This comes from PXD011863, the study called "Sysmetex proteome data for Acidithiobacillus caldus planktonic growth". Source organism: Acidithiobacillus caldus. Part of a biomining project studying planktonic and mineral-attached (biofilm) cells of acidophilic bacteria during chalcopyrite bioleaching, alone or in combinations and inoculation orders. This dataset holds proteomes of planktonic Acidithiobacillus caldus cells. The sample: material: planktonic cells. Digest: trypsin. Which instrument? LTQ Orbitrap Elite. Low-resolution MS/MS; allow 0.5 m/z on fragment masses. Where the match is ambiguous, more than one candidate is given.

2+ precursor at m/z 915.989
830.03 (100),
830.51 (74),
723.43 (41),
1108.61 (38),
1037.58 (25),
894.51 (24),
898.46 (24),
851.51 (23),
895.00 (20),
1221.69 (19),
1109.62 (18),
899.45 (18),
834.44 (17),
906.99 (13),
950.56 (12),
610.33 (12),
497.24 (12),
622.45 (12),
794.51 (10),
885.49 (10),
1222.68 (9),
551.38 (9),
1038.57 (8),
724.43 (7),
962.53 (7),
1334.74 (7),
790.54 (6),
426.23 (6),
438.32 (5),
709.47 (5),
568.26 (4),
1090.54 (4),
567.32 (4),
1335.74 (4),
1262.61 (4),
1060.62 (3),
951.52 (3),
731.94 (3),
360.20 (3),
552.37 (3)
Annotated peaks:
y4	360.20
y8	851.51
y9 +V	950.56
y10 +S	1037.58
y11 +A	1108.61
y12 +I	1221.69
y13 +L	1334.74
y15(2+) +GA	731.94
y17(2+) +PV	830.03
b4	426.23
b5 +A	497.24
b6 +L	610.33
b8 +IA	794.51
y8-NH3	834.44
b10-H2O	962.53
y7 or b7	723.43
prec-H2O(2+)	906.99
y9 M+1	951.52
y10 M+1	1038.57
y11 M+1	1109.62
y12 M+1	1222.68
y13 M+1	1335.74
Ranked matches: {"(+43.01)-EPVGALIASVQPHEAAAK": "good, 90%"}
PTMs: carbamylation on the N-terminus
Matched intensity: 62%
Precursor neutral mass: 1829.963 Da
Order taken from the database: P2-V3, Q11-E14, A15-K18